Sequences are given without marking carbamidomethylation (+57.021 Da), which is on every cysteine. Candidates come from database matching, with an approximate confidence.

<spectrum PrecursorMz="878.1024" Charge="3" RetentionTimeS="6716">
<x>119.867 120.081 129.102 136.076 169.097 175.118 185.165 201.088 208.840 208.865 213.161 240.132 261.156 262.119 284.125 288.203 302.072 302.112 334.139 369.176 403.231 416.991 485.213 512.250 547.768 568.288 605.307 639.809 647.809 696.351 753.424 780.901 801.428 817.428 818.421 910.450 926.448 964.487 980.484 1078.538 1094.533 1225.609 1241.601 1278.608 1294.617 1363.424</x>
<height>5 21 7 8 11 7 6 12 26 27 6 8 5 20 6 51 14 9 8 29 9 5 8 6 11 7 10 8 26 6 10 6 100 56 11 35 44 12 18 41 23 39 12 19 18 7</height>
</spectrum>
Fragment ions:
- 175.118: y(1)
- 288.203: y(2)
- 403.231: y(3)
- 605.307: y(5)
- 801.428: y(7)
- 964.487: y(8)
- 1078.538: y(9)
- 1225.609: y(10)
- 485.213: b(4)
- 926.448: b(8)
- 512.250: b(9)++
- 1094.533: b(10)
- 547.768: b(10)++
- 1294.617: b(12)
- 647.809: b(12)++
- 169.097: internal PA
- 201.088: internal AE
- 240.132: internal PAA
- 262.119: internal FN
- 284.125: internal DPA
- 369.176: internal PAAE
- 120.081: imm(F)
- 136.076: imm(Y)
Proposed peptide: TM[Oxidation]HVVNLDPAAEIFNYPVAMDIR (0.99)
PTMs: oxidation on M2
Intensity explained: 62%
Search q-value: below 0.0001
Precursor neutral mass: 2631.285 Da

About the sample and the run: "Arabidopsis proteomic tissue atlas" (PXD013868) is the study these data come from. Taxonomy: Arabidopsis thaliana. Sample conditions: strain: Columbia-0; genotype: wild type. Proteins were subjected to digestion with trypsin. Instrument used: Q Exactive HF. Fragmentation used: HCD.